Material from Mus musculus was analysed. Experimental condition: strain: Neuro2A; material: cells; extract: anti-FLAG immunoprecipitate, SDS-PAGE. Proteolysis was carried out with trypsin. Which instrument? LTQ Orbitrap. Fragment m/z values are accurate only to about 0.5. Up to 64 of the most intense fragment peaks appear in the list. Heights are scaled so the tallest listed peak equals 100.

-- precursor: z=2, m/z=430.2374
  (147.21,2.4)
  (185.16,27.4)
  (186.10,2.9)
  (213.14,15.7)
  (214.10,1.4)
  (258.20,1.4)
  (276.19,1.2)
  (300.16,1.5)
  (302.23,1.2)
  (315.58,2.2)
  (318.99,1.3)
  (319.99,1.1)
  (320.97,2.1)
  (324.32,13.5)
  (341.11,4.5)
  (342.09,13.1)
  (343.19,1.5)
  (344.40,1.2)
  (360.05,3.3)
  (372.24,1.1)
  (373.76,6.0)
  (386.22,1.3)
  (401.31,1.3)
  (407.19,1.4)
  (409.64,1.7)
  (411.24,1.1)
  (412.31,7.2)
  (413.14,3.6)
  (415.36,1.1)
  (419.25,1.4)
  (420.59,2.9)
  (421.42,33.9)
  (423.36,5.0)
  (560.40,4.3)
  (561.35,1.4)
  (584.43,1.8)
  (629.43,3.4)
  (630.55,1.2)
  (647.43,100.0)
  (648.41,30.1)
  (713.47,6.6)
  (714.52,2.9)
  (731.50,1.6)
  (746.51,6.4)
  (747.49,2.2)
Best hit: LVSHFEK, near certain
Mods: none; Calculated mass: 858.4600 Da; Mass error: +0.3 ppm; Protein match: Probable helicase senataxin (Setx, A2AKX3); Protein positions: 69-75; Species: Mus musculus; Observed mass: 858.460 Da; Order taken from the database: F5-E6
Labelled peaks: {"647.43": "y5", "421.42": "precursor-H2O++", "648.41": "y5 isotope", "185.16": "a2", "213.14": "b2", "324.32": "y5++", "713.47": "b6", "746.51": "y6", "373.76": "y6++", "423.36": "y3", "560.40": "y4", "629.43": "y5-H2O", "714.52": "b6 isotope", "147.21": "y1", "747.49": "y6 isotope", "561.35": "y4 isotope", "630.55": "y5-H2O isotope"}